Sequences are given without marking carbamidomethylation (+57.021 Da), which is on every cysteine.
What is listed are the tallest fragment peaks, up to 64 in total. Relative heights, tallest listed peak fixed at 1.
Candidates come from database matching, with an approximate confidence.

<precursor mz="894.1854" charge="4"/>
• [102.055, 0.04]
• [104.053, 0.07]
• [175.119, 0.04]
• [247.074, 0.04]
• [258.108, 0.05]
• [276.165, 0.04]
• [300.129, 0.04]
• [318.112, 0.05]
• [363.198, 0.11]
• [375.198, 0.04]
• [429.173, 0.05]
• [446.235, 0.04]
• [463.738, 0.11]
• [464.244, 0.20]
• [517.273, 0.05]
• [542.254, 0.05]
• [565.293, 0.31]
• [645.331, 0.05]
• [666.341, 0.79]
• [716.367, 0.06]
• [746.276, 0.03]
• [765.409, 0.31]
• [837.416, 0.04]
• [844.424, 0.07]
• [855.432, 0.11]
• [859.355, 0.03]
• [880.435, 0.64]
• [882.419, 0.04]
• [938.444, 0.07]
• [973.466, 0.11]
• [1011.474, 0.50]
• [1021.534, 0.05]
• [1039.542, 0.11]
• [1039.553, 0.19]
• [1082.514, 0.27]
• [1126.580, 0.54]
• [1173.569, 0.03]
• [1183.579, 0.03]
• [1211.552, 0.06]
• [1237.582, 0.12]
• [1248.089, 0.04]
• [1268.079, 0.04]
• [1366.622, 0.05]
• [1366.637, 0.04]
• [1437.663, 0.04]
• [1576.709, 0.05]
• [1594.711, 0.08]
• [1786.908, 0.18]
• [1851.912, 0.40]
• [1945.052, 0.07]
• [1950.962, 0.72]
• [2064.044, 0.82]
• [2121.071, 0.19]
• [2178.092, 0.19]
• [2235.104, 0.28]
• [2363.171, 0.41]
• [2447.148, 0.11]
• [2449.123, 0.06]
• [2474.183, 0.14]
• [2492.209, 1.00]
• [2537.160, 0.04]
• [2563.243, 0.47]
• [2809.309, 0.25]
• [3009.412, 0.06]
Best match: TERPVNSAALSPNYDHVVLGGGQEAMDVTTTSTR [very high]
Modifications: none | Molecular formula: C149H241N45O55S | Calculated monoisotopic mass: 3572.7165 Da | Precursor mass error: -1.1 ppm | Matched intensity: 85% | Bond coverage: 21 of 33 | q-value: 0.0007 | Neutral mass: 3572.712 Da | Stretches of unproven order: T1-A8, P12-V17
Peaks accounted for: 175.12 y1; 276.17 y2; 363.20 y3; 464.24 y4; 565.29 y5; 666.34 y6; 765.41 y7; 880.44 y8; 1011.47 y9; 1082.51 y10; 1211.55 y11; 1268.08 y24++; 855.43 b8; 463.74 b9++; 1039.55 b10; 1126.58 b11; 1851.91 b17; 1950.96 b18; 2064.04 b19; 2121.07 b20; 2178.09 b21; 2235.10 b22; 2363.17 b23; 2492.21 b24; 2563.24 b25; 2809.31 b27; 3009.41 b29; 446.24 y4-H2O; 837.42 b8-H2O; 1021.53 b10-H2O; 1173.57 b23-NH3++; 2474.18 b24-H2O; 247.07 int MD; 258.11 int QE; 300.13 int GGGQ; 318.11 int AMD; 102.06 imm E; 104.05 imm M

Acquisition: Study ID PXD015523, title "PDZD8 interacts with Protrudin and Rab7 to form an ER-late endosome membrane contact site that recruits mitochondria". Derived from Homo sapiens. Sample conditions: strain: HCT116; material: cells; treatment: DSP crosslinking; extract: immunoprecipitation, on-bead tryptic digest. Peptides were generated by digestion with trypsin. The peptides were measured on Q Exactive Plus. The software merged each recognised isotope cluster into one peak at charge 1.